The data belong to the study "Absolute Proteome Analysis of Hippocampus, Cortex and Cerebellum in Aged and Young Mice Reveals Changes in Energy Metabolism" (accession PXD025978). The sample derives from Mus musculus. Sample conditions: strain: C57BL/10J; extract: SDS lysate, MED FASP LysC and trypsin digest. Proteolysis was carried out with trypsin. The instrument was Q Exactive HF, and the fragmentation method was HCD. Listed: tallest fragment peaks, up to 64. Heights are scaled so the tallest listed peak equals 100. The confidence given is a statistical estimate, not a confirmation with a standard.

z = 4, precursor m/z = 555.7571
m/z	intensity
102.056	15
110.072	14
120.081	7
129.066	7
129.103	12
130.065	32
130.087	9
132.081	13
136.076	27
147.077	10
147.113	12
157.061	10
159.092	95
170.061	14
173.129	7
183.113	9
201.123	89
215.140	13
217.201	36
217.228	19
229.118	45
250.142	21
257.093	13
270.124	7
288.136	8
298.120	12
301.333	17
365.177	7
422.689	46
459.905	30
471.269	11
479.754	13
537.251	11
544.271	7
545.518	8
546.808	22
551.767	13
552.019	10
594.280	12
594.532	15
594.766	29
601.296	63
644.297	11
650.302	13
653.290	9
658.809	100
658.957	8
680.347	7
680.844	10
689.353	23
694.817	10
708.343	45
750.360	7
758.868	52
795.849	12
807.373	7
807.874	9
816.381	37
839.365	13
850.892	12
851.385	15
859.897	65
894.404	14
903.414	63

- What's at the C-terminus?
  It is lysine (K).

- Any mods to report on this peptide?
  Negative.

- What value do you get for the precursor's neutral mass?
  In daltons, 2218.999, from (m/z − 1.00728) × 4.

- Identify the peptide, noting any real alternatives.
  VEWSSDTVDNEHMGRRSSK
Conf.: near certain
Other contenders: none

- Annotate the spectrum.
  102.056 is Imm-E | 110.072 is Imm-H | 129.103 is y1-18 | 130.087 is y1-17 | 147.113 is y1 | 159.092 is Imm-W | 201.123 is a2 | 229.118 is b2 | 479.754 is y8^2 | 544.271 is y9^2 | 601.296 is y10^2 | 650.302 is y11-17^2 | 658.809 is y11^2 | 708.343 is y12^2 | 750.360 is y13-17^2 | 758.868 is y13^2 | 807.373 is y14-18^2 | 807.874 is y14-17^2 | 816.381 is y14^2 | 850.892 is y15-18^2 | 851.385 is y15-17^2 | 859.897 is y15^2 | 894.404 is y16-18^2 | 903.414 is y16^2

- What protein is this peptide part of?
  E3 ubiquitin-protein ligase PPP1R11 (Ppp1r11, Q8K1L5), residues 46 to 64.

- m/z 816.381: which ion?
  At m/z 816.381 the ion is y14^2, which denotes the last 14 residues (DTVDNEHMGRRSSK), charge 2+.

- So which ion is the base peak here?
  At m/z 658.809 the ion is y11^2, which denotes the last 11 residues (DNEHMGRRSSK), charge 2+.